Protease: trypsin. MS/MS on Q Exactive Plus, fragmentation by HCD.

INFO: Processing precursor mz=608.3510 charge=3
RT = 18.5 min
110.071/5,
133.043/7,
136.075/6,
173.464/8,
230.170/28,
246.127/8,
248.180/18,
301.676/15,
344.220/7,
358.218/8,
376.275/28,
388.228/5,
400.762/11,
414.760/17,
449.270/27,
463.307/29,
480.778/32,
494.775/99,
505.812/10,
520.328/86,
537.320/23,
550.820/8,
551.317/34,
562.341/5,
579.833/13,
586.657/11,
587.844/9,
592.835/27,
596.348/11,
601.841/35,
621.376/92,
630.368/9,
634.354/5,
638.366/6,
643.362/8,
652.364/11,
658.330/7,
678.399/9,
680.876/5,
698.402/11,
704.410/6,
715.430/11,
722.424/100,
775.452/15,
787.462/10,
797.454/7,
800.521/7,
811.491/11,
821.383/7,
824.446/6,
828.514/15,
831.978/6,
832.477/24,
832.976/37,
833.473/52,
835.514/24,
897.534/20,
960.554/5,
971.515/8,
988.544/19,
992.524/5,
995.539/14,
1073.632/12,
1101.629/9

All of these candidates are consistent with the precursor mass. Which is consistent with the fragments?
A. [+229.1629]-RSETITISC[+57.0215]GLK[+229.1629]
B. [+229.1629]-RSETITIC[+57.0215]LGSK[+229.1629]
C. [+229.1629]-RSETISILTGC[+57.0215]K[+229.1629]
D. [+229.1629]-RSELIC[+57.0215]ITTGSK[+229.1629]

The peptide is [+229.1629]-RSELIC[+57.0215]ITTGSK[+229.1629] (D). Compare the matched b and y ions: 2 for A, 6 for B, 2 for C and 19 for D.

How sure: 0.99
Annotation: 376.275 -> y1, 463.307 -> y2, 520.328 -> y3, 621.376 -> y4, 722.424 -> y5, 835.514 -> y6, 995.539 -> y7, 301.676 -> b3++, 715.430 -> b4, 358.218 -> b4++, 828.514 -> b5, 414.760 -> b5++, 988.544 -> b6, 494.775 -> b6++, 1101.629 -> b7, 551.317 -> b7++, 601.841 -> b8++, 652.364 -> b9++, 680.876 -> b10++, 704.410 -> y5-H2O, 698.402 -> b4-NH3, 811.491 -> b5-NH3, 971.515 -> b6-NH3, 592.835 -> b8-H2O++, 643.362 -> b9-H2O++, 800.521 -> a5, 960.554 -> a6, 1073.632 -> a7, 133.043 -> imm C(cam), 230.170 -> cleaved tag